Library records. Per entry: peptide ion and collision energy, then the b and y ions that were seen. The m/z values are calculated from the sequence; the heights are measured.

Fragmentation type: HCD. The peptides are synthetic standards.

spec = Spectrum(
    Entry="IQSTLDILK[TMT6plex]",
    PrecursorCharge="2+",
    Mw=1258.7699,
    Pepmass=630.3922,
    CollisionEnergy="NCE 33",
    peakList=[
    (242.150, 0.560, "b2"),
    (329.182, 0.140, "b3"),
    (376.276, 0.830, "y1"),
    (430.230, 0.040, "b4"),
    (489.360, 1.000, "y2"),
    (543.314, 0.020, "b5"),
    (573.850, 0.040, "y8²⁺"),
    (602.444, 0.480, "y3"),
    (658.341, 0.070, "b6"),
    (717.471, 0.770, "y4"),
    (830.555, 0.300, "y5"),
    (931.603, 0.170, "y6"),
    (1018.635, 0.620, "y7")
]
)

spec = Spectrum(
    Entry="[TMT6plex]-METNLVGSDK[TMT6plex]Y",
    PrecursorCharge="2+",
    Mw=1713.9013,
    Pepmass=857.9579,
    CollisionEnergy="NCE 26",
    peakList=[
    (539.339, 1.000, "y2"),
    (767.421, 0.667, "b10²⁺"),
    (798.419, 1.000, "y5"),
    (818.428, 0.667, "b5"),
    (897.488, 0.333, "y6"),
    (917.496, 0.667, "b6"),
    (1176.577, 1.000, "b9")
]
)

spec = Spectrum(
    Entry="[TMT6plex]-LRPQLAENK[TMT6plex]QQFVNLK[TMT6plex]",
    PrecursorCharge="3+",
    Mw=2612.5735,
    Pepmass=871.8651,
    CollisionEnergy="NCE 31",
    peakList=[
    (376.276, 1.000, "y1"),
    (489.360, 0.400, "y2"),
    (499.355, 0.600, "b2"),
    (603.403, 0.800, "y3"),
    (702.471, 0.600, "y4"),
    (731.961, 0.200, "y8²⁺"),
    (754.969, 0.400, "b9²⁺"),
    (788.982, 0.600, "y9²⁺"),
    (818.999, 0.800, "b10²⁺"),
    (883.028, 0.800, "b11²⁺"),
    (956.562, 0.800, "b12²⁺"),
    (977.598, 0.200, "y6"),
    (1006.096, 0.600, "b13²⁺"),
    (1037.630, 0.400, "b7"),
    (1058.120, 0.800, "y14²⁺"),
    (1063.118, 0.800, "b14²⁺"),
    (1105.657, 0.400, "y7"),
    (1119.660, 0.400, "b15²⁺")
]
)

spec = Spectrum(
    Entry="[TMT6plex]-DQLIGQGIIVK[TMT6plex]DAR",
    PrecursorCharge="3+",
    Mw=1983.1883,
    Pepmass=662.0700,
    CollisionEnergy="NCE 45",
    peakList=[
    (175.119, 0.290, "y1"),
    (246.156, 1.000, "y2"),
    (345.197, 0.360, "b1"),
    (361.183, 0.040, "y3"),
    (473.256, 0.570, "b2"),
    (586.340, 0.450, "b3"),
    (643.393, 0.020, "y10²⁺"),
    (699.424, 0.170, "b4"),
    (718.441, 0.030, "y4"),
    (756.445, 0.100, "b5"),
    (817.509, 0.040, "y5"),
    (870.027, 0.010, "b12²⁺"),
    (884.504, 0.060, "b6"),
    (930.593, 0.040, "y6"),
    (941.525, 0.120, "b7"),
    (1043.677, 0.010, "y7"),
    (1054.609, 0.040, "b8"),
    (1100.699, 0.040, "y8"),
    (1167.693, 0.010, "b9"),
    (1285.779, 0.060, "y10"),
    (1398.863, 0.020, "y11")
]
)

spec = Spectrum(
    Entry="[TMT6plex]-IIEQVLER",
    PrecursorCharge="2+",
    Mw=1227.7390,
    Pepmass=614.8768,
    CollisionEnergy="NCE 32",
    peakList=[
    (175.119, 1.000, "y1"),
    (304.162, 0.050, "y2"),
    (343.254, 0.610, "b1"),
    (417.246, 0.050, "y3"),
    (456.338, 0.250, "b2"),
    (516.314, 0.040, "y4"),
    (585.381, 0.370, "b3"),
    (644.373, 0.280, "y5"),
    (713.440, 0.630, "b4"),
    (773.415, 0.250, "y6"),
    (812.508, 0.730, "b5"),
    (886.499, 0.740, "y7"),
    (925.592, 0.370, "b6"),
    (1054.635, 0.530, "b7")
]
)

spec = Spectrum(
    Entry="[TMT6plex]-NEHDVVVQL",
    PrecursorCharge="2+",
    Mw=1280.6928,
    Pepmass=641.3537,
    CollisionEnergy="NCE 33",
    peakList=[
    (260.160, 0.100, "y2"),
    (359.229, 0.040, "y3"),
    (363.174, 0.600, "b4²⁺"),
    (412.709, 1.000, "b5²⁺"),
    (462.243, 0.730, "b6²⁺"),
    (473.256, 0.030, "b2"),
    (511.777, 0.120, "b7²⁺"),
    (575.806, 0.050, "b8²⁺"),
    (610.315, 0.030, "b3"),
    (725.342, 0.100, "b4"),
    (824.410, 0.120, "b5"),
    (923.478, 0.150, "b6"),
    (1022.547, 0.090, "b7")
]
)

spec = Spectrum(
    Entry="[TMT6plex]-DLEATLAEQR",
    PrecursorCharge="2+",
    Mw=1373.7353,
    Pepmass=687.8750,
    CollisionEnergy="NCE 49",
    peakList=[
    (175.119, 0.680, "y1"),
    (303.178, 0.430, "y2"),
    (345.197, 1.000, "b1"),
    (432.220, 0.020, "y3"),
    (458.281, 0.230, "b2"),
    (503.257, 0.030, "y4"),
    (587.324, 0.450, "b3"),
    (616.341, 0.010, "y5"),
    (658.361, 0.230, "b4"),
    (717.389, 0.010, "y6"),
    (759.409, 0.120, "b5"),
    (788.426, 0.020, "y7"),
    (872.493, 0.010, "b6"),
    (1030.553, 0.020, "y9")
]
)

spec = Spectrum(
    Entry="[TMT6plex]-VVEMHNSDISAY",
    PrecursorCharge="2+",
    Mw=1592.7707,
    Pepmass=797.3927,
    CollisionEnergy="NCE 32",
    peakList=[
    (182.081, 0.020, "y1"),
    (253.118, 0.010, "y2"),
    (329.239, 0.030, "b1"),
    (428.307, 0.030, "b2"),
    (470.250, 0.210, "b6²⁺"),
    (513.766, 0.120, "b7²⁺"),
    (557.350, 0.190, "b3"),
    (571.279, 1.000, "b8²⁺"),
    (627.821, 0.100, "b9²⁺"),
    (671.337, 0.080, "b10²⁺"),
    (688.390, 0.290, "b4"),
    (706.856, 0.050, "b11²⁺"),
    (825.449, 0.110, "b5"),
    (906.395, 0.010, "y8"),
    (939.492, 0.030, "b6"),
    (1141.551, 0.060, "b8")
]
)

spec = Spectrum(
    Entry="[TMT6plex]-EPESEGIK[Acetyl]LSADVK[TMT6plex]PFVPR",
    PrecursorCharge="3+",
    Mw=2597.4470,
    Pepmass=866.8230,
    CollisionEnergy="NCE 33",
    peakList=[
    (175.119, 0.070, "y1"),
    (272.172, 0.250, "y2"),
    (359.213, 1.000, "b1"),
    (371.240, 0.070, "y3"),
    (456.266, 0.020, "b2"),
    (486.813, 0.080, "y6²⁺"),
    (518.309, 0.020, "y4"),
    (536.347, 0.830, "y7²⁺"),
    (571.301, 0.100, "b8²⁺"),
    (585.308, 0.150, "b3"),
    (593.861, 0.060, "y8²⁺"),
    (615.361, 0.400, "y5"),
    (627.843, 0.020, "b9²⁺"),
    (629.379, 0.060, "y9²⁺"),
    (672.340, 0.070, "b4"),
    (672.896, 0.100, "y10²⁺"),
    (729.438, 0.090, "y11²⁺"),
    (801.383, 0.130, "b5"),
    (814.490, 0.110, "y12²⁺"),
    (858.404, 0.220, "b6"),
    (899.543, 0.080, "y14²⁺"),
    (964.064, 0.030, "y15²⁺"),
    (971.488, 0.230, "b7"),
    (992.554, 0.140, "b14²⁺"),
    (1007.580, 0.040, "y16²⁺"),
    (1071.688, 0.100, "y7"),
    (1072.102, 0.020, "y17²⁺"),
    (1141.594, 0.110, "b8"),
    (1164.149, 0.030, "b17²⁺"),
    (1186.715, 0.100, "y8"),
    (1212.675, 0.030, "b18²⁺"),
    (1254.678, 0.020, "b9"),
    (1257.752, 0.060, "y9"),
    (1344.784, 0.130, "y10"),
    (1527.774, 0.070, "b12")
]
)

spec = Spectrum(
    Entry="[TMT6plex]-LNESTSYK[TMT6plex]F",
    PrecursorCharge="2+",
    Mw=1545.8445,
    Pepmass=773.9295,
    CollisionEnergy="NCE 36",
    peakList=[
    (166.086, 0.320, "y1"),
    (343.254, 0.460, "b1"),
    (457.297, 0.570, "b2"),
    (523.344, 0.270, "y2"),
    (586.340, 0.350, "b3"),
    (673.372, 0.180, "b4"),
    (686.407, 0.150, "y3"),
    (691.390, 0.370, "b8²⁺"),
    (773.440, 1.000, "y4"),
    (861.452, 0.290, "b6"),
    (874.487, 0.120, "y5"),
    (961.519, 0.290, "y6"),
    (1024.515, 0.190, "b7"),
    (1090.562, 0.130, "y7"),
    (1204.605, 0.420, "y8")
]
)

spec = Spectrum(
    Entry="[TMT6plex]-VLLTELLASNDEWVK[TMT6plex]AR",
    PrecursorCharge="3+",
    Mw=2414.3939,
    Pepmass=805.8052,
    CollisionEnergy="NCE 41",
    peakList=[
    (175.119, 0.310, "y1"),
    (246.156, 0.080, "y2"),
    (302.211, 0.020, "y3²⁺"),
    (329.239, 0.840, "b1"),
    (351.745, 0.020, "y4²⁺"),
    (442.323, 0.720, "b2"),
    (444.784, 0.090, "y5²⁺"),
    (509.306, 0.200, "y6²⁺"),
    (555.407, 0.470, "b3"),
    (566.819, 0.020, "y7²⁺"),
    (603.414, 0.100, "y3"),
    (623.841, 0.010, "y8²⁺"),
    (656.454, 0.360, "b4"),
    (667.357, 0.040, "y9²⁺"),
    (702.482, 0.080, "y4"),
    (702.875, 0.040, "y10²⁺"),
    (759.417, 0.020, "y11²⁺"),
    (785.497, 1.000, "b5"),
    (815.959, 0.020, "y12²⁺"),
    (888.562, 0.180, "y5"),
    (898.581, 0.420, "b6"),
    (1011.665, 0.110, "b7"),
    (1017.604, 0.240, "y6"),
    (1082.702, 0.040, "b8"),
    (1132.631, 0.070, "y7"),
    (1246.674, 0.080, "y8"),
    (1333.706, 0.200, "y9"),
    (1404.743, 0.200, "y10"),
    (1517.827, 0.110, "y11"),
    (1630.911, 0.030, "y12"),
    (1759.954, 0.020, "y13"),
    (1861.002, 0.040, "y14")
]
)

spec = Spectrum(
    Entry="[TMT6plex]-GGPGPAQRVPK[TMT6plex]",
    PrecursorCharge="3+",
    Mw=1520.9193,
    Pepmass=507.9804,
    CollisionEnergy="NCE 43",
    peakList=[
    (237.168, 0.090, "y2²⁺"),
    (287.192, 0.080, "b1"),
    (344.213, 0.180, "b2"),
    (364.753, 0.030, "y4²⁺"),
    (376.276, 0.290, "y1"),
    (428.782, 0.040, "y5²⁺"),
    (441.266, 0.020, "b3"),
    (473.328, 1.000, "y2"),
    (475.772, 0.290, "b8²⁺"),
    (498.287, 0.730, "b4"),
    (512.827, 0.040, "y7²⁺"),
    (525.306, 0.060, "b9²⁺"),
    (541.338, 0.030, "y8²⁺"),
    (572.397, 0.140, "y3"),
    (589.864, 0.090, "y9²⁺"),
    (595.340, 0.010, "b5"),
    (618.375, 0.090, "y10²⁺"),
    (666.377, 0.220, "b6"),
    (794.436, 0.070, "b7")
]
)